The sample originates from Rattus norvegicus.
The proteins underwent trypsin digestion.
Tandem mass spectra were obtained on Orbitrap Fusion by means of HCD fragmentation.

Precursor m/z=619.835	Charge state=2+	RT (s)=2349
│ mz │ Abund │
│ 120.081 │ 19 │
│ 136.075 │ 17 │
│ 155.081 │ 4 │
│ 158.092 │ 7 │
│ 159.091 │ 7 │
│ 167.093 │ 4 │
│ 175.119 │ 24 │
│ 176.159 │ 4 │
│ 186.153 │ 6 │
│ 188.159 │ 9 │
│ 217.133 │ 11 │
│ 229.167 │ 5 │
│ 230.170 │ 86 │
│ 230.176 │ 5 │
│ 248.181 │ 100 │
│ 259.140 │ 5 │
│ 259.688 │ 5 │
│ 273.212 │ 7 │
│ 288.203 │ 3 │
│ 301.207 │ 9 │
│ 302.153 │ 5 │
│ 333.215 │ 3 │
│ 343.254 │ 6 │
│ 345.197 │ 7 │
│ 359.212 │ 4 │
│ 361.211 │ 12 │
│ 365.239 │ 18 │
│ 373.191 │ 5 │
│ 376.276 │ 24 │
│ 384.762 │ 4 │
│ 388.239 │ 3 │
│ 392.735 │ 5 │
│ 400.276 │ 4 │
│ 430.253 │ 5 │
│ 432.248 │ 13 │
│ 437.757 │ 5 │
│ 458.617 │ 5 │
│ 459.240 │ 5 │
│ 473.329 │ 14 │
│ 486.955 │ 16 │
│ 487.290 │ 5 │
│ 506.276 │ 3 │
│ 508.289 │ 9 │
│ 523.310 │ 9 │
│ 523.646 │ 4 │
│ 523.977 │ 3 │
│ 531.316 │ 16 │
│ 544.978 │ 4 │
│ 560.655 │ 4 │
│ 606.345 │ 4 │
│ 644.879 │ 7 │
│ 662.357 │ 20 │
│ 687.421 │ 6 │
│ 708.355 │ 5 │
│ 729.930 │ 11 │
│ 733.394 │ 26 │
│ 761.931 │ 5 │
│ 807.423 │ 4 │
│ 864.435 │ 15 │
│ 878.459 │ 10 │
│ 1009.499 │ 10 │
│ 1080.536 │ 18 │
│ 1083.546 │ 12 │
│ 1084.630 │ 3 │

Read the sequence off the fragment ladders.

Precursor m/z 619.835 at 2+ works out to 1237.655 Da neutral mass.

y series, read from the C-terminus, starting from water plus a proton (19.018):
y1 175.119: +156.101 = R
y? 506.276: +331.157 = residues left unassigned
y? 708.355: +202.079 = possibly A + M, or T + T (order not shown)
y? 807.423: +99.068 = V
y? 878.459: +71.036 = A
Going from the last y ion to the whole peptide (MH+): 360.20 = M with the terminal +229.16

Beginning at a proton (1.007), read the b ions from the N-terminus:
b1 361.211: +360.204 = M with the terminal +229.16
b2 432.248: +71.037 = A
b3 531.316: +99.068 = V
b4 662.357: +131.041 = M
b5 733.394: +71.037 = A
b6 864.435: +131.041 = M
Taking water and the last b ion from MH+ leaves 356.22 = residues left unassigned

Across the two ladders, b 864.435 to the complement of y 175.119: 200.12 = possibly L/I + S, or T + V (order not shown)

Partial sequence: (tmt)-MAVMAM[200.12]R.

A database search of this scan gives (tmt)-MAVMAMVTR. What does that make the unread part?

VT weighs 200.116, for the gap of 200.12.
The whole peptide comes to 1237.655 Da, against 1237.655 measured.

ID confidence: 0.99
Ions assigned: 158.092 [y(1)-NH3] | 175.119 [y(1)] | 230.170 [whole tag] | 259.140 [y(2)-NH3] | 302.153 [internal-AVM] | 333.215 [a(1)] | 361.211 [b(1)] | 373.191 [internal-AVMA] | 432.248 [b(2)] | 506.276 [y(4)] | 531.316 [b(3)] | 662.357 [b(4)] | 708.355 [y(6)] | 733.394 [b(5)] | 807.423 [y(7)] | 864.435 [b(6)] | 878.459 [y(8)]